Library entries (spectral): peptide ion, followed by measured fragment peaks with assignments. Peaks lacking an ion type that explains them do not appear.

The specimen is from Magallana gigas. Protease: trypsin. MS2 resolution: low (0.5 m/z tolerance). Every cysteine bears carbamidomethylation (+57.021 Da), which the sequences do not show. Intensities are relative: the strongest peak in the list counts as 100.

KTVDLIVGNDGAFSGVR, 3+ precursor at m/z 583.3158
mz = 274.18; h = 62; annotation = y2+
mz = 418.29; h = 24; annotation = y4+
mz = 490.32; h = 15; annotation = y10++
mz = 528.39; h = 16; annotation = b10++
mz = 565.32; h = 81; annotation = y5+
mz = 566.28; h = 18; annotation = y5+ iso1
mz = 596.31; h = 20; annotation = y12++
mz = 665.94; h = 21; annotation = b13++
mz = 670.46; h = 25; annotation = b6+
mz = 693.33; h = 19; annotation = y7+
mz = 709.41; h = 41; annotation = b14++
mz = 769.51; h = 15; annotation = b7+
mz = 778.43; h = 100; annotation = b16-H2O++
Est. probability: 0.99

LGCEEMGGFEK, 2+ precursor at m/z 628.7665
mz = 537.31; h = 45; annotation = y5+
mz = 543.92; h = 100; annotation = y9++
mz = 619.67; h = 34; annotation = precursor-H2O++
mz = 668.35; h = 36; annotation = y6+
mz = 797.40; h = 38; annotation = y7+
mz = 798.50; h = 24; annotation = y7+ iso1
mz = 926.33; h = 32; annotation = y8+
mz = 927.37; h = 18; annotation = y8+ iso1
Est. probability: 0.99